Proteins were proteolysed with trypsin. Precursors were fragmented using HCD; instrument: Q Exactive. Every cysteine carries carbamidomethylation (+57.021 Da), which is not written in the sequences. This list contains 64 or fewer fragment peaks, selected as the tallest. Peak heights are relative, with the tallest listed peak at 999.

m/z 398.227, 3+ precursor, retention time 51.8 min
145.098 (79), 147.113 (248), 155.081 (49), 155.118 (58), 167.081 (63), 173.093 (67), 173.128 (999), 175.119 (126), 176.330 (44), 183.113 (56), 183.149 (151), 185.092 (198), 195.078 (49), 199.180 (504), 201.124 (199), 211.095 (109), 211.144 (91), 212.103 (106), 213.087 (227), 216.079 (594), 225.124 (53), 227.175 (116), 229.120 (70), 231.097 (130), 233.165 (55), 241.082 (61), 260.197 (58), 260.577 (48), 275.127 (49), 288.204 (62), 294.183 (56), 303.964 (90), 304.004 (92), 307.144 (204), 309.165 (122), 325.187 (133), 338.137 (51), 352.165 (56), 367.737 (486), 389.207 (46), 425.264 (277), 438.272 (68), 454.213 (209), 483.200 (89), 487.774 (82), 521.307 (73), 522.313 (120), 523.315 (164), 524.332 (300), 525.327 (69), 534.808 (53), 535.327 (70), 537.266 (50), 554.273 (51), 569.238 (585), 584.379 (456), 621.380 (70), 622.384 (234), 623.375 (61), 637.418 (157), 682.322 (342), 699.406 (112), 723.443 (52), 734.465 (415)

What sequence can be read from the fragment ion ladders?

The neutral mass is 1191.659 Da for the 3+ precursor at m/z 398.227.

y ions in order from the C-terminus, measured from water plus a proton (19.018):
y1 175.119: +156.101 = R
y2 288.204: +113.085 = L/I
y3 425.264: +137.060 = H
y4 524.332: +99.068 = V
y5 637.418: +113.086 = L/I
y6 734.465: +97.047 = P
Beyond the last y ion, up to the whole peptide (MH+): 458.20 = an unassigned stretch

So far the sequence reads <gap 458.20>PLVHLR, with masses in place of the unread parts. Mass does not tell L from I, so L stands for either.

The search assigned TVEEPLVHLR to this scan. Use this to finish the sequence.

458.20: TVEE, 458.201 by calculation
Calculated mass 1191.661 Da; observed 1191.659 Da.

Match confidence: 0.99
Explained peaks:
- a2, 173.128
- y6^2, 367.737
- y6, 734.465
- y4, 524.332
- y3, 425.264
- b2, 201.124
- y5, 637.418
- y1, 175.119
- y8-H2O^2, 487.774
- y2, 288.204
- b2-H2O, 183.113